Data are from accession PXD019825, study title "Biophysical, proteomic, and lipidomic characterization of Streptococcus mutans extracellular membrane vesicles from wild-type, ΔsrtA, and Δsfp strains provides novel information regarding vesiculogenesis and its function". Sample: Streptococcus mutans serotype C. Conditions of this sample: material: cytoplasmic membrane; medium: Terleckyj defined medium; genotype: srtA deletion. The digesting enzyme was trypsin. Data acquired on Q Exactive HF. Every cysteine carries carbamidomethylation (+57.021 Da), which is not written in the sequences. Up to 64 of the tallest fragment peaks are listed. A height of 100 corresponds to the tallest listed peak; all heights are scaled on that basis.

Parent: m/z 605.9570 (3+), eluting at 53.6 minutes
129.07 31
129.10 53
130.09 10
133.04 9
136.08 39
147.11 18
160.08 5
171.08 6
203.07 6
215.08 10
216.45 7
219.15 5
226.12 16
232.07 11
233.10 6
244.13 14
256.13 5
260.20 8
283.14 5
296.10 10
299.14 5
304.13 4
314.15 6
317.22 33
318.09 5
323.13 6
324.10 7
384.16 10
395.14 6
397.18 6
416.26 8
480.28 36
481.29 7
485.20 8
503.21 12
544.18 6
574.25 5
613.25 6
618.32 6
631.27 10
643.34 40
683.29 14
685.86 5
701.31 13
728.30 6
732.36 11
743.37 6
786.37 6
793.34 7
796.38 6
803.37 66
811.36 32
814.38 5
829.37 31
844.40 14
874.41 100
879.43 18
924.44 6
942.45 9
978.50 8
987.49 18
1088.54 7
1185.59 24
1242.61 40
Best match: GASDDKGPTIACYYGLK, 99%
Mods: only the fixed ones
Elemental formula: C79H122N20O27S
Calculated mass: 1814.8509 Da
Mass error: -1.0 ppm
Explained intensity: 77%
Cleavages seen: 14 of 16
Taxon: Streptococcus mutans
Observed mass: 1814.849 Da
Order not shown by the fragments: G1-A2, S3-D4
Explained peaks:
- 147.11: y1
- 260.20: y2
- 317.22: y3
- 480.28: y4
- 643.34: y5
- 803.37: y6
- 874.41: y7
- 987.49: y8
- 1088.54: y9
- 1185.59: y10
- 1242.61: y11
- 685.86: y12++
- 743.37: y13++
- 844.40: y15++
- 129.07: b2
- 574.25: b6
- 631.27: b7
- 829.37: b9
- 942.45: b10
- 129.10: y1-H2O
- 130.09: y1-NH3
- 613.25: b7-H2O
- 811.36: b9-H2O
- 924.44: b10-H2O
- 203.07: internal SD
- 232.07: internal AC
- 244.13: internal DK
- 256.13: internal GPT
- 296.10: internal CY-CO
- 318.09: internal SDD
- 324.10: internal CY
- 384.16: internal YYG
- 395.14: internal ACY
- 544.18: internal CYYG
- 133.04: imm C(cam)
- 136.08: imm Y